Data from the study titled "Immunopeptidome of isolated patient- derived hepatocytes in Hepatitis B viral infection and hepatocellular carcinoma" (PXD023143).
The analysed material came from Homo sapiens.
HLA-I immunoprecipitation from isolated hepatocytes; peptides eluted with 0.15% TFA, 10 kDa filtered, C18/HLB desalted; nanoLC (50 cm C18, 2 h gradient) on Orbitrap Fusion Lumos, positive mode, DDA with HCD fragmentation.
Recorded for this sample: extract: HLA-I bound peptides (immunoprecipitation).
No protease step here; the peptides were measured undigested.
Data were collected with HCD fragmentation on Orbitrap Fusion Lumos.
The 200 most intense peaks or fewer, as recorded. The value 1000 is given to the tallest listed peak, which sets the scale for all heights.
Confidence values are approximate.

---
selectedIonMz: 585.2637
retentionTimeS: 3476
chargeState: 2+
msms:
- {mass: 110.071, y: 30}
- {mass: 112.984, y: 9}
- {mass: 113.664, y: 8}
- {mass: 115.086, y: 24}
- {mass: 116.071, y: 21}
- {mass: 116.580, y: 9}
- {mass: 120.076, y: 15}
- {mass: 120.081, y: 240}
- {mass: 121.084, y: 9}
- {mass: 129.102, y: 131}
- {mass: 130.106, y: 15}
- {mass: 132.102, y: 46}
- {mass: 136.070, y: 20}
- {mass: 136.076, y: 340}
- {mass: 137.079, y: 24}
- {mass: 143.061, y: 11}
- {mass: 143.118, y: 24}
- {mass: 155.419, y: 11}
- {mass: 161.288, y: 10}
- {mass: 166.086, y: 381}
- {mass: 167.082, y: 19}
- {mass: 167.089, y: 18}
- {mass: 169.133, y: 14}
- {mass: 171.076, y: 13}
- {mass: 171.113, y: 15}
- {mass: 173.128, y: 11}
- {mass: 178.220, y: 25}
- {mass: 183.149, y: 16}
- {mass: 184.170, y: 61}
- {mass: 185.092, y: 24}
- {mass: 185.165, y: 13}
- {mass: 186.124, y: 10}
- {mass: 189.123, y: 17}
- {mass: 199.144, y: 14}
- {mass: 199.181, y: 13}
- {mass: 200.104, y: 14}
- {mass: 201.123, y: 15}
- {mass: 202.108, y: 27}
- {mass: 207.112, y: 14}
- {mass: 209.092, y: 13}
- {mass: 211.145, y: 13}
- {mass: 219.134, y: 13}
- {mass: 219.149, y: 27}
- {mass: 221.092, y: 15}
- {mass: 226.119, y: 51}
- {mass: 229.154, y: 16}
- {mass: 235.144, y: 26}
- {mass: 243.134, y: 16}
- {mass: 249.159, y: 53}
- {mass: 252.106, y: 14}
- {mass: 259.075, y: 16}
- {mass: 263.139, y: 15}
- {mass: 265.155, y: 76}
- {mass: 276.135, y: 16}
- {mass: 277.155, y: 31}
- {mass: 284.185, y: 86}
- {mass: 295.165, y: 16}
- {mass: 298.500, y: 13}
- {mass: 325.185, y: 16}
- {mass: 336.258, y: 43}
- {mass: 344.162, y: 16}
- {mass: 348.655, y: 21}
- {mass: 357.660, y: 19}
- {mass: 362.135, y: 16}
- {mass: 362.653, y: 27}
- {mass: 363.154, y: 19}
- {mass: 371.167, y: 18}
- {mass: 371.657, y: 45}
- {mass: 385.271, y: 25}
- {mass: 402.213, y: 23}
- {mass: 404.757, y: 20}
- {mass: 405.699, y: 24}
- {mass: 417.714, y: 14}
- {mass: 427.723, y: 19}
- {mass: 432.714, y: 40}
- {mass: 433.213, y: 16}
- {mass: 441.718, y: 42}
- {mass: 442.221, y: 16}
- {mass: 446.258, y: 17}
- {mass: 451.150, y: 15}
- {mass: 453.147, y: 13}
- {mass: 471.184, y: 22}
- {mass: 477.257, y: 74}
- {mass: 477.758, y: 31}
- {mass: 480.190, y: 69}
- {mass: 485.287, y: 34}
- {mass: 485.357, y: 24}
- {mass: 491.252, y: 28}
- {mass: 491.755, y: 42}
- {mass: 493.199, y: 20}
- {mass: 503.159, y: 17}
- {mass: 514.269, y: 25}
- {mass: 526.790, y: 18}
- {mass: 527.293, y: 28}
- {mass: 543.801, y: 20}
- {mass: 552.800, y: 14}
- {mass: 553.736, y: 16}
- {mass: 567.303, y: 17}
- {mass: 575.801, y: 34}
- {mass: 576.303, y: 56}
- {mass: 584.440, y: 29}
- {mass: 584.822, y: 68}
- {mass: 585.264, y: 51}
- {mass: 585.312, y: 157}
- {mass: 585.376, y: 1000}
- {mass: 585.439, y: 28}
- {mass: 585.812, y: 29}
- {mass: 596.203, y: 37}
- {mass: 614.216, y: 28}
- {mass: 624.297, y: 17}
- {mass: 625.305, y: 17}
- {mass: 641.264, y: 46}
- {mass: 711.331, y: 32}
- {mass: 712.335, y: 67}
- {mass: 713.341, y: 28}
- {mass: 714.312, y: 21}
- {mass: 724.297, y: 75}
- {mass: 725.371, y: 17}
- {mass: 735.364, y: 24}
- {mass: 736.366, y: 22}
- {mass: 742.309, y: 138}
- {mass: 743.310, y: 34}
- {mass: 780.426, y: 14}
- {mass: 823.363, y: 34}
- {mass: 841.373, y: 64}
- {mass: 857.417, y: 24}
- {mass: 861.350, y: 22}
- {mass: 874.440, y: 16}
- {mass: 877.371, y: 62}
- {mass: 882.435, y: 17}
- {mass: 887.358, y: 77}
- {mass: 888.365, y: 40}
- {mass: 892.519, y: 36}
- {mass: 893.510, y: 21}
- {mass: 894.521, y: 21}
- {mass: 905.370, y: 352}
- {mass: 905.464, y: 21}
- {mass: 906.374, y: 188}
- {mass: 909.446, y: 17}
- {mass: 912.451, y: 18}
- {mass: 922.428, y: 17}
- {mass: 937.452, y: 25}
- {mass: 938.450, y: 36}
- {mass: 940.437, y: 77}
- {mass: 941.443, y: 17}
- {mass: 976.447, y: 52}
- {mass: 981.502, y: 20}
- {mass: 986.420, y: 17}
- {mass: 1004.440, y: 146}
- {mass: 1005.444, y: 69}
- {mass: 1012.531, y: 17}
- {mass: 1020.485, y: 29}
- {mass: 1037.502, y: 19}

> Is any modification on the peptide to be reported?
Yes. Mods: oxidation on M4.

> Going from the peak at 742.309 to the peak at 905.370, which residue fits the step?
The peaks are 163.061 apart, matching tyrosine (Y) with residue mass 163.063.

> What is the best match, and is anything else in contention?
KYSM(ox)DTYVF (0.98)

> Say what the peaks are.
y1 +F = 166.086; y2 +V = 265.155; b5 = 641.264; b6 +T = 742.309; b6++ = 371.657; b7 +Y = 905.370; b8 +V = 1004.440; b6-H2O = 724.297; b6-H2O++ = 362.653; b7-CH4SO = 841.373; b7-H2O = 887.358; b8-CH4SO = 940.437; b8-H2O = 986.420; a6 = 714.312; a7 = 877.371; a8 = 976.447; p++ = 585.264; int YV-CO = 235.144; int YV = 263.139; int SM(ox)DT = 451.150; imm F = 120.081; imm Y = 136.076; imm F 13C = 121.084; imm Y 13C = 137.079; y1 13C = 167.089; b6-H2O++ 13C = 363.154; b6 13C = 743.310; b7-H2O 13C = 888.365; b7 13C = 906.374; b8-CH4SO 13C = 941.443; b8 13C = 1005.444

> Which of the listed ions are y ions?
y1 and y2.